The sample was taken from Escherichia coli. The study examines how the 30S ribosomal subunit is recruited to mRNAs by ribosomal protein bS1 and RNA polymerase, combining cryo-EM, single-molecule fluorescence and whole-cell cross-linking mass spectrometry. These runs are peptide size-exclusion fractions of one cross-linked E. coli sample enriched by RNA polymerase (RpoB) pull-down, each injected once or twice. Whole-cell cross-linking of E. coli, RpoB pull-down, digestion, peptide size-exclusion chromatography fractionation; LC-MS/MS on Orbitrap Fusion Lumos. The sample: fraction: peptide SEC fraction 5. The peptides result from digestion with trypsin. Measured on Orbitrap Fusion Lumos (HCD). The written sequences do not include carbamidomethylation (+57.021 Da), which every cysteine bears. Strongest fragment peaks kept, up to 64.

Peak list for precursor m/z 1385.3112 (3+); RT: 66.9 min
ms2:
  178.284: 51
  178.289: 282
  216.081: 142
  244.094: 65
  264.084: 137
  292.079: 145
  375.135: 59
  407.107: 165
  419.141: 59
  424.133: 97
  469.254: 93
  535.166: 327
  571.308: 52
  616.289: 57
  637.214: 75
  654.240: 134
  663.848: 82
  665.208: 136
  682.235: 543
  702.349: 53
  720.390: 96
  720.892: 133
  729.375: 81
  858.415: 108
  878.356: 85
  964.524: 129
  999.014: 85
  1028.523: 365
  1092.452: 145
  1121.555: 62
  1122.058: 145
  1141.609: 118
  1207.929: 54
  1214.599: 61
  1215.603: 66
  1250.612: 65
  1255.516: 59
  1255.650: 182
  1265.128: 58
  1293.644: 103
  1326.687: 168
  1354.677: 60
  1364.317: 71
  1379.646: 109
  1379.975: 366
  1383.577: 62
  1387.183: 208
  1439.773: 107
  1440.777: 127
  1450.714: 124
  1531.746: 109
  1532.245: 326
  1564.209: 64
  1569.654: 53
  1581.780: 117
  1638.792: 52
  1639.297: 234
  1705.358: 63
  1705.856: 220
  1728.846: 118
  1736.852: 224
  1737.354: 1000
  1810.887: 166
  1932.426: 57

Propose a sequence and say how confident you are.
CMDQFPVDVYQGGAGTSVNMNTNEVLANIGLELM[Oxidation]GHQK - secure

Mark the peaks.
int DQ: 244.094
a2: 264.084
b2: 292.079
int MDQ: 375.135
b3: 407.107
y4: 469.254
b4: 535.166
y10²⁺: 571.308
y5: 616.289
a5: 654.240
y12²⁺: 663.848
b5-NH3: 665.208
b5: 682.235
int PVDVYQ: 702.349
y13²⁺: 720.390
y13²⁺ isotope: 720.892
y6: 729.375
y7: 858.415
b7: 878.356
y9-CH4SO: 964.524
y18²⁺: 999.014
y9: 1028.523
b9: 1092.452
y20²⁺: 1121.555
y20²⁺ isotope: 1122.058
y10: 1141.609
y22²⁺: 1214.599
b10: 1255.516
y11: 1255.650
y23²⁺: 1265.128
y24²⁺: 1293.644
y12: 1326.687
precursor-NH3³⁺: 1379.646
precursor-NH3³⁺ isotope: 1379.975
b11: 1383.577
y13: 1439.773
y13 isotope: 1440.777
y29²⁺: 1531.746
y29²⁺ isotope: 1532.245
y31²⁺: 1638.792
y33²⁺: 1736.852

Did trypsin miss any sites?
Missed cleavages: none.

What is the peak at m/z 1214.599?
m/z 1214.599 is due to y22²⁺, that is, the last 22 residues (SVNMNTNEVLANIGLELMGHQK), charge 2+.

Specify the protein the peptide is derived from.
Aspartate ammonia-lyase (aspA, Q8XDS0), residues 89 to 126.